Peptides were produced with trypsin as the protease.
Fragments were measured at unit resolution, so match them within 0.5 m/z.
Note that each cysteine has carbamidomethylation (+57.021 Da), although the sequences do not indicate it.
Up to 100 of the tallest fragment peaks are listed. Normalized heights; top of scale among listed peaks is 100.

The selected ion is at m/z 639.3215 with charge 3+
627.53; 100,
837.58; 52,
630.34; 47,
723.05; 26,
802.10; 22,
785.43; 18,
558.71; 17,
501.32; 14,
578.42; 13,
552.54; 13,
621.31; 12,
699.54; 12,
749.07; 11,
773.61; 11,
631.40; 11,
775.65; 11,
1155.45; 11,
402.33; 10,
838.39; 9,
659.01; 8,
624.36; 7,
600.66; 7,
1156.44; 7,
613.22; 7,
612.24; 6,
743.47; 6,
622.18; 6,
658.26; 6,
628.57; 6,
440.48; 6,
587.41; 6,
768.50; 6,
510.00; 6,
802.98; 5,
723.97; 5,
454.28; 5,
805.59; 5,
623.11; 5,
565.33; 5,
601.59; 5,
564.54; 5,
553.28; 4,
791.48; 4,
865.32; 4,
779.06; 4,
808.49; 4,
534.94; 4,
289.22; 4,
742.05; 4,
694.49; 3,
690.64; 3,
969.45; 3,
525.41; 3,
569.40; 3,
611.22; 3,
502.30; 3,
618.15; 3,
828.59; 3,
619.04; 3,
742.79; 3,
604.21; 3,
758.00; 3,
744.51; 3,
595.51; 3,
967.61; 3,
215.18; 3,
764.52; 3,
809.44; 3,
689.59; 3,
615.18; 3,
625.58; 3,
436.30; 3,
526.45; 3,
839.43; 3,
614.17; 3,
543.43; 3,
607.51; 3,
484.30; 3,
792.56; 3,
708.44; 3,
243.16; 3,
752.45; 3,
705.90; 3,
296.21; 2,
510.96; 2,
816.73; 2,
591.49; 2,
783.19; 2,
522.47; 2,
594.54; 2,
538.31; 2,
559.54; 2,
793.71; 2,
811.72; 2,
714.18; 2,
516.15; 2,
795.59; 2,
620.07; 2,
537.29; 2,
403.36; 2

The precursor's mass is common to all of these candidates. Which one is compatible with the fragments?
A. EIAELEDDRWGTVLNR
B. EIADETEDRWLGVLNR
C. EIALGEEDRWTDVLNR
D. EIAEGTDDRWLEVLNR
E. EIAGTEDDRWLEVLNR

Best fit: E
Tally of matched b and y ions: 11 for A, 13 for B, 13 for C, 15 for D and 17 for E.

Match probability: 99%
Assignments: 837.58 is y14++ | 630.34 is y5 | 723.05 is y11++ | 802.10 is y13++ | 558.71 is y14+++ | 501.32 is y4 | 578.42 is b10-H2O++ | 699.54 is b12-H2O++ | 749.07 is b13-H2O++ | 773.61 is y12++ | 631.40 is y5 13C | 1155.45 is b10-H2O | 402.33 is y3 | 1156.44 is b10-H2O 13C | 743.47 is y6 | 289.22 is y2 | 502.30 is y4 13C | 744.51 is y6 13C | 215.18 is a2 | 243.16 is b2 | 403.36 is y3 13C